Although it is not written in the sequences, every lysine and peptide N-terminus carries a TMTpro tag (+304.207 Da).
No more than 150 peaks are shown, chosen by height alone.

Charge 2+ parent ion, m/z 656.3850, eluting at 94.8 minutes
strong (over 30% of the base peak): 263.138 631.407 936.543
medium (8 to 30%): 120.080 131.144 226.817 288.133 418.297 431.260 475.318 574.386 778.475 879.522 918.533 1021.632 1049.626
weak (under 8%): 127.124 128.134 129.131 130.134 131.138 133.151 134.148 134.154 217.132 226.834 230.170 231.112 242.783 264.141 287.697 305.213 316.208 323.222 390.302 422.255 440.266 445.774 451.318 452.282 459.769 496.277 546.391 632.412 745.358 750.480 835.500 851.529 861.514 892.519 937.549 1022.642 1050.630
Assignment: LGVGFTGLPF [confident]
Mods: only the fixed ones
Formula: C58[13C]7H99N11[15N]2O15
Precursor mass error: -0.4 ppm
Share of listed intensity explained: 86%
Bonds covered: 8 of 9
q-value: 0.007
Protein match: Uncharacterized protein (Bd2754, Q6MJM0)
Position in protein: 127-136
Protein's organism: Bdellovibrio bacteriovorus
Measured neutral mass: 1310.755 Da
Termini: one end was not made by the enzyme
Stretches of unproven order: P9-F10
Peak assignments: imm. F (120.08) | reporter ion (127.12) | reporter ion (128.13) | reporter ion (129.13) | reporter ion (130.13) | reporter ion (131.14) | reporter ion (131.14) | reporter ion (133.15) | reporter ion (134.15) | reporter ion (134.15) | y2 (263.14) | y2 M+1 (264.14) | whole tag (305.21) | a1 (390.30) | b1 (418.30) | b2 (475.32) | a3 (546.39) | b3 (574.39) | b4 (631.41) | b4 M+1 (632.41) | a5 (750.48) | b5 (778.48) | a6 (851.53) | b6-H2O (861.51) | b6 (879.52) | b7-H2O (918.53) | b7 (936.54) | b7 M+1 (937.55) | a8 (1021.63) | a8 M+1 (1022.64) | b8 (1049.63) | b8 M+1 (1050.63)

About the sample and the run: Protein cleavage by trypsin. The instrument in this experiment was Orbitrap Fusion Lumos.